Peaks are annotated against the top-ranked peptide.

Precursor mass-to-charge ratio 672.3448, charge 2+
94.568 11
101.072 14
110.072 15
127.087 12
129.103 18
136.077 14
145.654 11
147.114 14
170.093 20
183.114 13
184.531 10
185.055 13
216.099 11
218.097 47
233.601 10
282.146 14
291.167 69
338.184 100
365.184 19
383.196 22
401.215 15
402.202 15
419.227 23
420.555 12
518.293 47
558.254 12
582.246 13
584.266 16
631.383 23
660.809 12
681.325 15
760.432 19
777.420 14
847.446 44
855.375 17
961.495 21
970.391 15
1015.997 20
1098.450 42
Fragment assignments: 101.072 -> Imm-Q; 129.103 -> y1-H2O; 147.114 -> y1; 183.114 -> a2; 216.099 -> internal TN; 282.146 -> b3; 291.167 -> y3; 365.184 -> b4-H2O; 383.196 -> b4; 401.215 -> y4-H2O; 402.202 -> y4-NH3; 419.227 -> y4; 518.293 -> y5; 584.266 -> b6; 631.383 -> y6; 760.432 -> y7; 847.446 -> y8; 961.495 -> y9
Top hit: (-h2o)-EVATNSELVQSGK
Probability: 99%
Modifications: dehydration on the N-terminus | Molecular formula: C56H94N16O22 | Calculated mass: 1342.6729 Da | Explained intensity: 49% | Backbone bonds with an ion: 9 of 12 | Neutral mass: 1342.675 Da | Residues the ladder does not order: E1-A3, S11-G12

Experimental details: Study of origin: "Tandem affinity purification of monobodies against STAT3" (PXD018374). The biological material was derived from Homo sapiens. Instrument | Q Exactive.